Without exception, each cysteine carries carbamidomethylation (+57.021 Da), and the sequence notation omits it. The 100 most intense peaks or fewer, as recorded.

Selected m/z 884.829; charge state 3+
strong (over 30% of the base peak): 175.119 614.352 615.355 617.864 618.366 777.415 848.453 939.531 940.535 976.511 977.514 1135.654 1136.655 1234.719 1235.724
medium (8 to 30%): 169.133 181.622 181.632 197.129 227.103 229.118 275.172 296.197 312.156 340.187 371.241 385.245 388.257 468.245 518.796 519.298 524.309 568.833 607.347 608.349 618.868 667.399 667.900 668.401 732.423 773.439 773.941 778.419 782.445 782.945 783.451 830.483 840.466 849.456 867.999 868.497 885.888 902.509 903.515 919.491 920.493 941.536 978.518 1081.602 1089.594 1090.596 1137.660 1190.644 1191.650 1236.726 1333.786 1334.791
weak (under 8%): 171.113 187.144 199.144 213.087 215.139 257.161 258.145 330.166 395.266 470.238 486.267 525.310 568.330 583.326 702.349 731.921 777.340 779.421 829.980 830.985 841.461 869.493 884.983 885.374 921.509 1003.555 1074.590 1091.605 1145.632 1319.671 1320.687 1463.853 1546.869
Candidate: APPGFLGSLVPVVVETLGAAYPELQK
Reliability: 0.99
Also possible: none in contention
Theoretical neutral mass: 2651.4574 Da
Bond coverage: 16 of 25
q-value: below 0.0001
Residues whose order the peaks leave open: A1-F5, G7-L9, P11-V12, P22-E23, Q25-K26
Marked peaks:
976.511  y9
939.531  b10
977.514  y9 isotope
614.352  y5
940.535  b10 isotope
1235.724  b13 isotope
777.415  y6
1234.719  b13
1136.655  b12 isotope
848.453  y7
615.355  y5 isotope
1135.654  b12
778.419  y6 isotope
849.456  y7 isotope
919.491  y8
312.156  int(VET-H2O)
1236.726  b13 2nd isotope
920.493  y8 isotope
978.518  y9 2nd isotope
296.197  int(VPV)
1089.594  y10
941.536  b10 2nd isotope
524.309  int(PVVVE)
840.466  b9
1190.644  y11
1191.650  y11 isotope
388.257  y3
197.129  int(VP)
1334.791  b14 isotope
1090.596  y10 isotope
275.172  y2
1137.660  b12 2nd isotope
169.133  int(VP-CO)
468.245  int(PELQ)
227.103  int(PE)
229.118  int(VE)
1333.786  b14
340.187  int(PEL)
258.145  y2-NH3
199.144  int(VV)
583.326  b6
1091.605  y10 2nd isotope
395.266  int(VPVV)
215.139  int(TL)
525.310  int(PVVVE) isotope
257.161  y2-H2O
187.144  int(TL-CO)
330.166  int(VET)
470.238  b5
779.421  y6 2nd isotope
Likely also present: GLLTPSTATLLLEAQAATGFLVDPVR, charge 3, m/z 885.50; its peaks: b2 171.113, y1 175.119, y3 371.241, b4 385.245, y4 486.267, y8 902.509, y9 1003.555, y10 1074.590, y11 1145.632

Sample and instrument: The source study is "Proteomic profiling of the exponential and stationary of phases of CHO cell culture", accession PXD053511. Species of origin: Cricetulus griseus. Conditions of this sample: strain: CHO-K1GS (non-antibody producing); material: cell pellet; medium: CD FortiCHO with 4 mM L-glutamine; treatment: cycloheximide before harvest; dose: 100 µg/ml for 5 min; time: 96 h (exponential phase). Proteins were proteolysed with trypsin. Mass spectrometer Orbitrap Eclipse, fragmentation HCD.